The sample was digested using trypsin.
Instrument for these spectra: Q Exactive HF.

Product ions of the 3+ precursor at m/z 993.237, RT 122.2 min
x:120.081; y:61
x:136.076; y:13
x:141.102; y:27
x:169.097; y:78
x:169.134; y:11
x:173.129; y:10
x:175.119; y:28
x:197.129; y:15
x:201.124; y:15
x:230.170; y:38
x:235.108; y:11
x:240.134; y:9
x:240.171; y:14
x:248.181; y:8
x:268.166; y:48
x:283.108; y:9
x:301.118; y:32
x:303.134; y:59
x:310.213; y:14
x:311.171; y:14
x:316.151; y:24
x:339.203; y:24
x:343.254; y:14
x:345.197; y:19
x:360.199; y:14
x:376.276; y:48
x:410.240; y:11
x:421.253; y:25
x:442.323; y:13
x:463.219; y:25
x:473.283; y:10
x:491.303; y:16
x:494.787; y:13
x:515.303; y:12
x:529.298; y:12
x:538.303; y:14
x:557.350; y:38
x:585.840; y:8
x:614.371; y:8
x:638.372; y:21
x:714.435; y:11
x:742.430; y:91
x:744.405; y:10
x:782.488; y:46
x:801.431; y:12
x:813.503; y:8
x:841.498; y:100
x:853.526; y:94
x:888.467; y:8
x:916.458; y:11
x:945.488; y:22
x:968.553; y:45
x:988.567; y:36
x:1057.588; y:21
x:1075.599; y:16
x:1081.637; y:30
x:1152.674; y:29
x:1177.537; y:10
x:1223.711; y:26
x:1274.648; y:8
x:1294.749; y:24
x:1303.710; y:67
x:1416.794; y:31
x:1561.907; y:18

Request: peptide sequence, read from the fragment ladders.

The precursor at m/z 993.237, charge 3+, has a neutral mass of 2976.689 Da.

In the y series, reading runs from the C-terminus and begins at water plus a proton (19.018):
y1 175.119: +156.101 = R
y3 360.199: +185.080 = a gap consistent with A + N, or G + Q
y4 473.283: +113.084 = L/I
y 782.488: +309.205 = a gap of unknown composition
y 853.526: +71.038 = A
y 968.553: +115.027 = D
y 1081.637: +113.084 = L/I
y 1152.674: +71.037 = A
y 1223.711: +71.037 = A
y 1294.749: +71.038 = A
y 1561.907: +267.158 = a gap of unknown composition
Last y ion to whole peptide (MH+): 1415.79 = a gap of unknown composition

b ions, from the N-terminus, starting at a proton (1.007):
b1 343.254: +342.247 = L/I with the terminal +229.16
b2 442.323: +99.069 = V
b3 557.350: +115.027 = D
b4 614.371: +57.021 = G
b5 742.430: +128.059 = Q
b6 841.498: +99.068 = V
b7 988.567: +147.069 = F
b8 1075.599: +87.032 = S
b10 1303.710: +228.111 = a gap consistent with D + L/I, or E + V, or M + P
b11 1416.794: +113.084 = L/I

Result: [TMT6plex]-LVDGQVFS[228.111]L[267.158]AAALDA[309.205]L[185.080]R, incomplete where a mass is shown. Leu and Ile weigh the same, so both are written L.

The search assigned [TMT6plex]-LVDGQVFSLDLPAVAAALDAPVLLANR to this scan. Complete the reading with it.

LD accounts for the 228.111 gap (calc. 228.111).
PAV accounts for the 267.158 gap (calc. 267.158).
PVL accounts for the 309.205 gap (calc. 309.205).
AN accounts for the 185.080 gap (calc. 185.080).
Whole peptide: calculated 2976.685 Da, measured 2976.689.

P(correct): 99%
Annotated peaks: 175.119 -> y1+; 360.199 -> y3+; 473.283 -> y4+; 782.488 -> y7+; 853.526 -> y8+; 968.553 -> y9+; 1081.637 -> y10+; 1152.674 -> y11+; 1223.711 -> y12+; 1294.749 -> y13+; 1561.907 -> y16+; 343.254 -> b1+; 442.323 -> b2+; 557.350 -> b3+; 614.371 -> b4+; 742.430 -> b5+; 841.498 -> b6+; 988.567 -> b7+; 1075.599 -> b8+; 1303.710 -> b10+; 1416.794 -> b11+; 1057.588 -> b8-H2O+; 714.435 -> a5+; 813.503 -> a6+; 141.102 -> int PA-CO; 169.097 -> int PA; 169.134 -> int PV-CO; 173.129 -> int SL-CO; 197.129 -> int PV; 201.124 -> int SL; 235.108 -> int FS; 268.166 -> int PAV; 310.213 -> int PVL; 316.151 -> int SLD; 339.203 -> int PAVA; 410.240 -> int PAVAA; 463.219 -> int FSLD; 120.081 -> imm(F); 230.170 -> tag ion